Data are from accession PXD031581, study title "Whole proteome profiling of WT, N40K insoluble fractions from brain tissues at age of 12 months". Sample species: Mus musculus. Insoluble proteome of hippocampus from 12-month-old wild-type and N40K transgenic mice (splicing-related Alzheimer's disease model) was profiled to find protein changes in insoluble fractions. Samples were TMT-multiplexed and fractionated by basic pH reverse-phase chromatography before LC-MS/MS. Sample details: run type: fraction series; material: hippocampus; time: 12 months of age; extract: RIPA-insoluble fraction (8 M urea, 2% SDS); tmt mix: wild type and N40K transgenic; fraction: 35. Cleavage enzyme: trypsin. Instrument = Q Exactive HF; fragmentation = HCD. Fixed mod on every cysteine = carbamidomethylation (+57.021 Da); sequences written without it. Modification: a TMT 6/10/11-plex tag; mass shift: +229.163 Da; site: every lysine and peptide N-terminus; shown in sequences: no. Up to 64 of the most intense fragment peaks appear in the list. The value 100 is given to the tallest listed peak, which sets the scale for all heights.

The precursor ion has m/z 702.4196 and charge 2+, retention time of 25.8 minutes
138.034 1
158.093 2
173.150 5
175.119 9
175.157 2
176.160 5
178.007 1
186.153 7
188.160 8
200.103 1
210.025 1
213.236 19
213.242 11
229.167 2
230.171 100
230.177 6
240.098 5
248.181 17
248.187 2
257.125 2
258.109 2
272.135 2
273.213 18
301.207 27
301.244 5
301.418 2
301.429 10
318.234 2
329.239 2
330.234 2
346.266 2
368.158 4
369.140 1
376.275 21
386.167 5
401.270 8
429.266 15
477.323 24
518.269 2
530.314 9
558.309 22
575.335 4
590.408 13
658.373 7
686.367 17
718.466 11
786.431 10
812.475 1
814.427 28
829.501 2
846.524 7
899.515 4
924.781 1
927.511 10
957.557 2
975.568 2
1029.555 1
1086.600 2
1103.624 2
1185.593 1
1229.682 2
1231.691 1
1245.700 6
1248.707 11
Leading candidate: AQEQQITK
Match confidence: very high
Elemental formula: C55[13C]8H108N14[15N]2O19
Mass error: +4.3 ppm
Residues the ladder does not order: none
Explained peaks: tag ion = 230.171 | int QE-H2O = 240.098 | int QQ = 257.125 | int QE = 258.109 | a1 = 273.213 | b1 = 301.207 | int QEQ-H2O = 368.158 | y1 = 376.275 | int QEQ = 386.167 | a2 = 401.270 | b2 = 429.266 | y2 = 477.323 | a3 = 530.314 | b3 = 558.309 | y3 = 590.408 | a4 = 658.373 | b4 = 686.367 | y4 = 718.466 | a5 = 786.431 | b5 = 814.427 | y5-NH3 = 829.501 | y5 = 846.524 | a6 = 899.515 | b6 = 927.511 | y6-H2O = 957.557 | y6 = 975.568 | y7-NH3 = 1086.600 | y7 = 1103.624